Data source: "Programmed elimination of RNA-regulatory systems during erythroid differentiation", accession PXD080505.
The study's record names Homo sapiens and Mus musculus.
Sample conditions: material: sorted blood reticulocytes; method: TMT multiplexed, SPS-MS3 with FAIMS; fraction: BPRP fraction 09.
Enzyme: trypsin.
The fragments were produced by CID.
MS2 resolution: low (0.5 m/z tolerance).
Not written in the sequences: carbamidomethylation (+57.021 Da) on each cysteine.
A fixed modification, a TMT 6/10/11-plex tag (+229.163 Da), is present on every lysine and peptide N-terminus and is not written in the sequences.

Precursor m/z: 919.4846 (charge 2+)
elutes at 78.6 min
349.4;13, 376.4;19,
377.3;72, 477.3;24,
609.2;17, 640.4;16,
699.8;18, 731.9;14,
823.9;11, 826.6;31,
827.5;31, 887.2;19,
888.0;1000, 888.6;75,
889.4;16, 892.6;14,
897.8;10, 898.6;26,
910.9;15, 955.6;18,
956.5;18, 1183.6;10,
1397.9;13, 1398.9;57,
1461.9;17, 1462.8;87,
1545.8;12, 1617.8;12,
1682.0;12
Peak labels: y1 at 376.4 | y2 at 477.3 | y4 at 826.6 | b1 at 377.3 | b9 at 1462.8
Interpretation: FPYM[Oxidation]VEWYTK (very high, 99%)
Elemental formula: C84[13C]8H130N14[15N]2O21S
Monoisotopic mass: 1836.9526 Da
Explained intensity: 14%
Bond coverage: 4 of 9
Residues whose order the peaks leave open: P2-E6, W7-Y8